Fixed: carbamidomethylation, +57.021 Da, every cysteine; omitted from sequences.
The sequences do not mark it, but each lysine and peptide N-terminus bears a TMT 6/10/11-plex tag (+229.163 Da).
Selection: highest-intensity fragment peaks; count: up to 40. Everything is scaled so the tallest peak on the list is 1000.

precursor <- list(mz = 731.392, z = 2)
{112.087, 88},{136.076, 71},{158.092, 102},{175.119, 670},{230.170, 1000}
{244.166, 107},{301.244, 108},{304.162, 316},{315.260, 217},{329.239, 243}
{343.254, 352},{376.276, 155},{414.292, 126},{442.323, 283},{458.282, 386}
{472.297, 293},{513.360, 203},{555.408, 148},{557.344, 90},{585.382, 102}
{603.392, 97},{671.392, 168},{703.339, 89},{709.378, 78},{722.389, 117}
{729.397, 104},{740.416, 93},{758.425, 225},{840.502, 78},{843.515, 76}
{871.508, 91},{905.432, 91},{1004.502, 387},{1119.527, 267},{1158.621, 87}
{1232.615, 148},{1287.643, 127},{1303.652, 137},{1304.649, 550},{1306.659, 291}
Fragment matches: 175.119 y1, 304.162 y2, 905.432 y8, 1004.502 y9, 1119.527 y10, 343.254 b1, 458.282 b2, 557.344 b3, 671.392 b4, 758.425 b5, 871.508 b6, 1158.621 b9, 158.092 y1-NH3, 740.416 b5-H2O, 315.260 a1, 843.515 a6, 722.389 precursor-H2O++, 112.087 imm(R-NH3), 230.170 whole tag
Possible identities:
1) LDVNSLTGEER: very high, 99%
Protein match: Chromodomain-helicase-DNA-binding protein 9 (CHD9, Q3L8U1)
Residues: 2550-2560
Organism: Homo sapiens
Observed mass: 1460.769 Da

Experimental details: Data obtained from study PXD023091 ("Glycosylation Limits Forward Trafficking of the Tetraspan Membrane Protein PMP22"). The sample under study is from Homo sapiens. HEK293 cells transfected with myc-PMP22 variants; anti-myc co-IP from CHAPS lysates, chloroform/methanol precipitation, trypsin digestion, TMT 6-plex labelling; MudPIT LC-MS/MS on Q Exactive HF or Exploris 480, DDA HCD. The sample: strain: HEK293; material: cell lysate; treatment: anti-myc co-immunoprecipitation (PMP22 bait); extract: anti-myc immunoprecipitate; method: TMT 6-plex, MudPIT LC-MS/MS. The digestion used trypsin. How were the ions fragmented? By HCD.